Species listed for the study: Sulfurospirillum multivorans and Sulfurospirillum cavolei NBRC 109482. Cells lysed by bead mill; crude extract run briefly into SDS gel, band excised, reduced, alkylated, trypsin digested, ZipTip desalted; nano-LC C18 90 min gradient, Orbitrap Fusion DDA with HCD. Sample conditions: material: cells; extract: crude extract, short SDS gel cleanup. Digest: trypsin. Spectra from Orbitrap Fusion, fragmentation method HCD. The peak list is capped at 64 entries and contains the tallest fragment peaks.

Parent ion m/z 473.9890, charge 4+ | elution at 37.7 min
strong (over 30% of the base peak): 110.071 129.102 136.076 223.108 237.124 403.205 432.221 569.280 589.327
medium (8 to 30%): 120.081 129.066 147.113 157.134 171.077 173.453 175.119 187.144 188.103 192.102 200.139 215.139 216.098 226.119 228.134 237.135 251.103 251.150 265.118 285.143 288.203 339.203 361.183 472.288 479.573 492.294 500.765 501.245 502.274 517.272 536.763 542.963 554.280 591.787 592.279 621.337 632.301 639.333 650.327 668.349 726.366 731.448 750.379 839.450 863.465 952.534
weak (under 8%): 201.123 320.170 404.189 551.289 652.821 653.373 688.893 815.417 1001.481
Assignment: NTQIHVQAGEFVHAGER
Est. probability: 99%
Other contenders: none
Modified residues: none
Formula: C81H125N27O26
Monoisotopic mass: 1891.9289 Da
Bond coverage: 12 of 16
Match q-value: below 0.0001
Stretches of unproven order: N1-T2, V6-Q7, G9-E10, G15-E16
Peak labels:
m/z 175.119: y1+
m/z 361.183: y3+
m/z 432.221: y4+
m/z 569.280: y5+
m/z 285.143: y5++
m/z 668.349: y6+
m/z 815.417: y7+
m/z 1001.481: y9+
m/z 501.245: y9++
m/z 536.763: y10++
m/z 650.327: y12++
m/z 479.573: y13+++
m/z 517.272: y14+++
m/z 216.098: b2+
m/z 591.787: y11-H2O++
m/z 592.279: y11-NH3++
m/z 188.103: a2+
m/z 110.071: imm. H
m/z 120.081: imm. F